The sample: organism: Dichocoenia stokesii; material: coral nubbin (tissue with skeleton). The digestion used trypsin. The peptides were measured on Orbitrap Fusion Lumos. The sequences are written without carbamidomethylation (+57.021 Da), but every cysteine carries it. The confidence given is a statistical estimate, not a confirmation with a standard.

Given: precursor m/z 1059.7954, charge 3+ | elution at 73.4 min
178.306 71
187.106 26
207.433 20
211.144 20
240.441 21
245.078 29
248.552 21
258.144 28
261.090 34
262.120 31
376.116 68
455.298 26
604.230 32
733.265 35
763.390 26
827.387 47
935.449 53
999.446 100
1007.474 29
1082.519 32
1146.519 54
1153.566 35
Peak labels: 827.387 is y7 | 999.446 is y9 | 1146.519 is y10 | 261.090 is b2 | 376.116 is b3 | 604.230 is b5 | 733.265 is b6 | 258.144 is y2-18 | 935.449 is y9-64 | 1082.519 is y10-64 | 245.078 is internal ED | 262.120 is internal FN
Matches: {"MEDVEEFFNLASNEAYAAFGDGSM(ox)FIEK": 0.90}
Precursor mass error: +0.4 ppm
Explained intensity: 65%
Measured neutral mass: 3176.364 Da
Order taken from the database: M1-E2, V4-E5, F7-A18, G20-D21, G22-K28